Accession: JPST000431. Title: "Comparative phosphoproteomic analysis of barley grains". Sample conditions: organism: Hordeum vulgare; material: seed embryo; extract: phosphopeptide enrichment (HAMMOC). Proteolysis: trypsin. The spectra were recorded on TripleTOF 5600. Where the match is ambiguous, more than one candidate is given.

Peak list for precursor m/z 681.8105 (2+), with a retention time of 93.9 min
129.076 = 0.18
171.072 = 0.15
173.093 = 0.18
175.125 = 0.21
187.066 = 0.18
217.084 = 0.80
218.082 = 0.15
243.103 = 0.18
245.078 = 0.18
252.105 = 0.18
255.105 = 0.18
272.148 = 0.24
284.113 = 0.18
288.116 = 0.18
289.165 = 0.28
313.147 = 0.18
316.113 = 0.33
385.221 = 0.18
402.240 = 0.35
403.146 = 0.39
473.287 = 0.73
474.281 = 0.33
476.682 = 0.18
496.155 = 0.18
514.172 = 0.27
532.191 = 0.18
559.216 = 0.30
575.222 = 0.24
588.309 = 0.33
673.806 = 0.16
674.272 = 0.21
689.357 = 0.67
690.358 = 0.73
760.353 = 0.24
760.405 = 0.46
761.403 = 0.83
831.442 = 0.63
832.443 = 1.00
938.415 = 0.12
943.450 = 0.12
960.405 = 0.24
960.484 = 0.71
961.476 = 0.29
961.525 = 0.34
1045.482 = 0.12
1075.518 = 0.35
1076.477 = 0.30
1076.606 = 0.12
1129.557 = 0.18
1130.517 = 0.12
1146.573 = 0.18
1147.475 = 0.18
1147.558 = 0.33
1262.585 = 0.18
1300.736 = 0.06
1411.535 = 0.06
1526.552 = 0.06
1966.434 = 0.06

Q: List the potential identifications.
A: TDADEAATDAINR
Probability correct: 99%

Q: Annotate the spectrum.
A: 173.093: int. AT, 217.084: b2, 245.078: int. DE, 288.116: b3, 289.165: y2, 385.221: y3-17, 402.240: y3, 403.146: b4, 473.287: y4, 514.172: b5-18, 532.191: b5, 588.309: y5, 674.272: b7, 689.357: y6, 760.405: y7, 831.442: y8, 943.450: y9-17, 960.484: y9, 1075.518: y10

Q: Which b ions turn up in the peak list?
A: b2, b3, b4, b5 and b7.

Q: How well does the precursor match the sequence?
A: Calc. m/z 681.8102, error +0.4 ppm.